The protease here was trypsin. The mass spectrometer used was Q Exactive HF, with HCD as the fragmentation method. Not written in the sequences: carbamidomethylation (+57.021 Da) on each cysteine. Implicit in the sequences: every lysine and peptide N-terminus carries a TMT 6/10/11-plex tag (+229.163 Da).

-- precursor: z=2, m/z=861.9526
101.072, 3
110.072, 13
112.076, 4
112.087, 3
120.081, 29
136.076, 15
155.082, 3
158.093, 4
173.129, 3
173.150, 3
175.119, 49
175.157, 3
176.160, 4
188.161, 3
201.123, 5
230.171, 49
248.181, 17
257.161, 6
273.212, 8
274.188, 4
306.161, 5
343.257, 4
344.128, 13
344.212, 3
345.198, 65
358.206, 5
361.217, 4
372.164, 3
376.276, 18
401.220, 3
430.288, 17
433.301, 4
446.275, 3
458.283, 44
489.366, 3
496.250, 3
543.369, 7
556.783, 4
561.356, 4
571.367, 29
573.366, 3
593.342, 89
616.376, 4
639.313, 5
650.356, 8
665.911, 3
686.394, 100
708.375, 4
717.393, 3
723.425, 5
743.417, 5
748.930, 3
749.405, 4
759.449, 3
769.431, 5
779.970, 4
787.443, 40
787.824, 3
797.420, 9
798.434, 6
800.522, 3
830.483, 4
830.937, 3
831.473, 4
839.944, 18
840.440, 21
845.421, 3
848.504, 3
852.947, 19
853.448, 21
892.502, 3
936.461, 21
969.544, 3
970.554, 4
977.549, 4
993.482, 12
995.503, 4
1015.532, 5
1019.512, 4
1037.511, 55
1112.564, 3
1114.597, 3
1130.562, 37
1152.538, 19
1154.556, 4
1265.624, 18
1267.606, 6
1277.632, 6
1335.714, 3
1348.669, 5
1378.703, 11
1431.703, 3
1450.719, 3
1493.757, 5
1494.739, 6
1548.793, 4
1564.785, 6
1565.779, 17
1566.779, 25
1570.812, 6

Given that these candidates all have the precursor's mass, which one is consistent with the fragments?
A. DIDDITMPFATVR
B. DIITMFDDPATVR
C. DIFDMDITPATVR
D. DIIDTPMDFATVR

Selected: D, DIIDTPMDFATVR.

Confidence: 99%
Interpreted peaks: [(175.119, "y1"), (274.188, "y2"), (446.275, "y4"), (593.342, "y5"), (708.375, "y6"), (936.461, "y8"), (1037.511, "y9"), (1152.538, "y10"), (1265.624, "y11"), (1378.703, "y12"), (345.198, "b1"), (458.283, "b2"), (571.367, "b3"), (686.394, "b4"), (787.443, "b5"), (1015.532, "b7"), (1130.562, "b8"), (1277.632, "b9"), (1348.669, "b10"), (1548.793, "b12"), (158.093, "y1-NH3"), (257.161, "y2-NH3"), (358.206, "y3-NH3"), (769.431, "b5-H2O"), (1431.703, "b11-H2O"), (430.288, "a2"), (543.369, "a3"), (759.449, "a5"), (852.947, "precursor-H2O²⁺"), (853.448, "precursor-NH3²⁺"), (173.129, "internal TV-CO"), (201.123, "internal TV"), (344.128, "internal PMD"), (112.087, "imm(R-NH3)"), (120.081, "imm(F)"), (230.171, "tag ion")]